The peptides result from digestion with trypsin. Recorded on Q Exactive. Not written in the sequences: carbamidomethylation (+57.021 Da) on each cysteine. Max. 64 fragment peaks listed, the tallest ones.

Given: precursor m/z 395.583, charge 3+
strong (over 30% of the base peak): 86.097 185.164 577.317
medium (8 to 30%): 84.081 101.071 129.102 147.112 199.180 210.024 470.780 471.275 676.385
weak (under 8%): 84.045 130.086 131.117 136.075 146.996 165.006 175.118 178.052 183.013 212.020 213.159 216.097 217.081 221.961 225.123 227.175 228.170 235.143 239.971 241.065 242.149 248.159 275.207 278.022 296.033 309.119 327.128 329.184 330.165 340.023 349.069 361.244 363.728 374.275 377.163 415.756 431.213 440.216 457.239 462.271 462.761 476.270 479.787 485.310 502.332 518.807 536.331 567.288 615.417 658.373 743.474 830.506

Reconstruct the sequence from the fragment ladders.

The 3+ precursor at m/z 395.583 corresponds to a neutral mass of 1183.727 Da.

y ions, from the C-terminus, starting at water plus a proton (19.018):
y1 147.112: +128.094 = K
y2 275.207: +128.095 = K
y3 374.275: +99.068 = V
y4 502.332: +128.057 = Q
y5 615.417: +113.085 = L/I
y6 743.474: +128.057 = Q
y7 830.506: +87.032 = S
Gap from the last y ion to MH+: 354.23 = a gap, not read here

These steps get as far as (354.23 Da)SQLQVKK, leaving the gaps open. Mass does not tell L from I, so L stands for either.

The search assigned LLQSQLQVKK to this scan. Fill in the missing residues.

354.23: LLQ, 354.227 by calculation
The peptide's calculated mass is 1183.729 Da.

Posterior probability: 99%
Matched peaks:
147.112 y1
275.207 y2
374.275 y3
502.332 y4
615.417 y5
743.474 y6
830.506 y7
415.756 y7²⁺
479.787 y8²⁺
536.331 y9²⁺
227.175 b2
129.102 y1-H2O
130.086 y1-NH3
485.310 y4-NH3
363.728 y6-NH3²⁺
470.780 y8-H2O²⁺
471.275 y8-NH3²⁺
199.180 a2
216.097 internal QS
228.170 internal VK
242.149 internal LQ
457.239 internal LQSQ
84.045 imm. Q-NH3
84.081 imm. K-NH3
86.097 imm. L/I
101.071 imm. Q